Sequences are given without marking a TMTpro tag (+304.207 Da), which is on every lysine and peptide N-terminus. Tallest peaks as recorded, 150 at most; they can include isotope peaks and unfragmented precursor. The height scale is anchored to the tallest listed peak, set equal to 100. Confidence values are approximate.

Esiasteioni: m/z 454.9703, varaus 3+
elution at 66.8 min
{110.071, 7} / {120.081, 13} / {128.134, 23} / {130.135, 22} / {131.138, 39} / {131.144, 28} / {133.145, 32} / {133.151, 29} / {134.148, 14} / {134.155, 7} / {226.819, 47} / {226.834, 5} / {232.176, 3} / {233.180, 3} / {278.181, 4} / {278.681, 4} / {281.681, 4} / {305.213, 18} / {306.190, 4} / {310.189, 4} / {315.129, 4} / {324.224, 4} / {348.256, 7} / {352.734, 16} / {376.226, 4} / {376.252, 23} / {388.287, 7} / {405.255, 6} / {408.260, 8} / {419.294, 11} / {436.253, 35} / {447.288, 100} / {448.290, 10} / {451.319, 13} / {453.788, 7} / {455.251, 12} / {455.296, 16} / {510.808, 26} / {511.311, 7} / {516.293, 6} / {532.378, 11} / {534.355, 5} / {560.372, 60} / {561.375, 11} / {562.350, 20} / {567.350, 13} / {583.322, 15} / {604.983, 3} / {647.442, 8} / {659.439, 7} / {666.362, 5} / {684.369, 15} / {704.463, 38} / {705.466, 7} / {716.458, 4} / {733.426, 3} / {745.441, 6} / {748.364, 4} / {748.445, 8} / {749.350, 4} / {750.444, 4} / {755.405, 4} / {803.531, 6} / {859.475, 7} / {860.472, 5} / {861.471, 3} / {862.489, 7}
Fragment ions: reporter = 128.13, reporter = 130.14, reporter = 131.14, reporter = 131.14, reporter = 133.15, reporter = 133.15, reporter = 134.15, reporter = 134.16, intact tag = 305.21, y3^2 = 324.22, a1 = 348.26, y4^2 = 352.73, b1 = 376.25, a2 = 419.29, b2 = 447.29, b2 13C = 448.29, y1 = 451.32, a3 = 532.38, y2 = 534.36, b3 = 560.37, b3 13C = 561.38, y3 = 647.44, b4 = 659.44, y4 = 704.46, y4 13C = 705.47, b5 = 716.46, y5 = 803.53
Proposed peptides:
1. AAIVGLT(-18.01)K: 0.90
Chemical formula: C51[13C]14H113N11[15N]4O15
Monoisotopic mass: 1361.8892 Da
Intensity explained: 61%
Bond coverage: 7 of 7
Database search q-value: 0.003

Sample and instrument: Peptides were generated by digestion with trypsin. Note that the instrument was Orbitrap Fusion Lumos.